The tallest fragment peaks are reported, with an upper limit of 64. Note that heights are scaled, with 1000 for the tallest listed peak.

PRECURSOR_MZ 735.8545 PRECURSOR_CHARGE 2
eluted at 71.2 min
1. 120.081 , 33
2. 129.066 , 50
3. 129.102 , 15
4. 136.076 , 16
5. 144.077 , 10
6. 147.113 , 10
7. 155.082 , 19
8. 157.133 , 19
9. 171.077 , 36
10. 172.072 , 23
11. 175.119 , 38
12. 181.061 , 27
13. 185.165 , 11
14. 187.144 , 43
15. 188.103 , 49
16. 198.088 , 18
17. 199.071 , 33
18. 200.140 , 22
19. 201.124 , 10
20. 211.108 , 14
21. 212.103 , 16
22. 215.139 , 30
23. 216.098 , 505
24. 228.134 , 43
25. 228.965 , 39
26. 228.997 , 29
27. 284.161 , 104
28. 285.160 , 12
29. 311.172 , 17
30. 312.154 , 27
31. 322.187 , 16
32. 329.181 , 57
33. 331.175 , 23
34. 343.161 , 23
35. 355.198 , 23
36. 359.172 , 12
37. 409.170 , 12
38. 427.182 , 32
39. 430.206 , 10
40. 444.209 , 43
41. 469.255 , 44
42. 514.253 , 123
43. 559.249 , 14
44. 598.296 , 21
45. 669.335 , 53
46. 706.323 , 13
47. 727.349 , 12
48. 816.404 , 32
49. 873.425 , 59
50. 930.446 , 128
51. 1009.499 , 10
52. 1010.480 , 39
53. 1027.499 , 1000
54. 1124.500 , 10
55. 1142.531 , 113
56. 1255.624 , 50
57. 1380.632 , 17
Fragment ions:
175.119	y1
322.187	y2
469.255	y3
598.296	y4
669.335	y5
816.404	y6
930.446	y8
1027.499	y9
514.253	y9++
1142.531	y10
216.098	b2
329.181	b3
444.209	b4
1010.480	y9-NH3
198.088	b2-H2O
199.071	b2-NH3
311.172	b3-H2O
312.154	b3-NH3
427.182	b4-NH3
188.103	a2
155.082	int PG
200.140	int NL-CO
212.103	int PGG
228.134	int NL
343.161	int NLD
359.172	int PGGF
430.206	int PGGFA
559.249	int PGGFAE
120.081	immonium F
Possible sequences:
* TNLDPGGFAEFFR: near certain, 99%
Mods: none | Monoisotopic mass: 1469.6939 Da | Mass error: +0.4 ppm | Matched intensity: 78% | Cleavages seen: 10 of 12 | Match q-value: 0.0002 | Measured neutral mass: 1469.694 Da | Stretches of unproven order: T1-N2

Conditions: Conditions of this sample: organism: Metallosphaera javensis and Candidatus Micrarchaeota ARM-1; material: whole cells; treatment: co-culture with symbiont ARM-1. Digestion protease: trypsin. Instrument and fragmentation method: Orbitrap Exploris 480, HCD.